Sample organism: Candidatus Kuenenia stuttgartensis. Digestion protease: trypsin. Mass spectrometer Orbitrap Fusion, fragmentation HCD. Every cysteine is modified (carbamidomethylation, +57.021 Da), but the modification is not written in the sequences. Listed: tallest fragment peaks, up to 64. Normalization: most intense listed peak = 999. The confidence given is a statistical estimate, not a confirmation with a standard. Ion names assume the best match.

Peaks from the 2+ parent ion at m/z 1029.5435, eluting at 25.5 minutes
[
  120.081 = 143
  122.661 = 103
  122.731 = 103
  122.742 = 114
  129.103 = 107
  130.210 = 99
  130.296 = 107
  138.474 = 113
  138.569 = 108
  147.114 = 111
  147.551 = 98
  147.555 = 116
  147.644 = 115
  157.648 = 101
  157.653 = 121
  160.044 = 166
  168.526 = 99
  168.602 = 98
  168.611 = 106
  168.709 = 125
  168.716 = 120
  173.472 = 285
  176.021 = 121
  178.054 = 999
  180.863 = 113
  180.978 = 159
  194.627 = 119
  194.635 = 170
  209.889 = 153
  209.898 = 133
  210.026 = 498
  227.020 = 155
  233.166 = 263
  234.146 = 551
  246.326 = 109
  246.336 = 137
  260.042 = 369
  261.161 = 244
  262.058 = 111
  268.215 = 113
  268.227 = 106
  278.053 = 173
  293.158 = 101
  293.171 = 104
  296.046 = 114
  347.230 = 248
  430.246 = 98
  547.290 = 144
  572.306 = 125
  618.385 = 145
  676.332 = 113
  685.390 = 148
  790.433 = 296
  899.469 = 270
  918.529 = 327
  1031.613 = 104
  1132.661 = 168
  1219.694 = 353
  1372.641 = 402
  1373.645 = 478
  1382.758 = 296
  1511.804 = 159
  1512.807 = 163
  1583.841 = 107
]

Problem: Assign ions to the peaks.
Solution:
mz,ion
147.114,y(1)
234.146,y(2)
347.230,y(3)
618.385,y(6)
790.433,y(8)
918.529,y(9)
1031.613,y(10)
1132.661,y(11)
1219.694,y(12)
1382.758,y(13)
1511.804,y(14)
899.469,y(17)++
261.161,b(2)
547.290,b(5)
676.332,b(6)
129.103,y(1)-H2O
233.166,a(2)
120.081,immonium F
1512.807,y(14) isotope

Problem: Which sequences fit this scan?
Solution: FLTNAEYSTIKGDSALISK, probability 0.99

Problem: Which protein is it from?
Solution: Hypothetical (Tetraheme) protein (KSMBR1_1463, Q1PZE9, Kuenenia stuttgartiensis), residues 265 to 283; the same sequence is also encoded elsewhere (other genes: 1).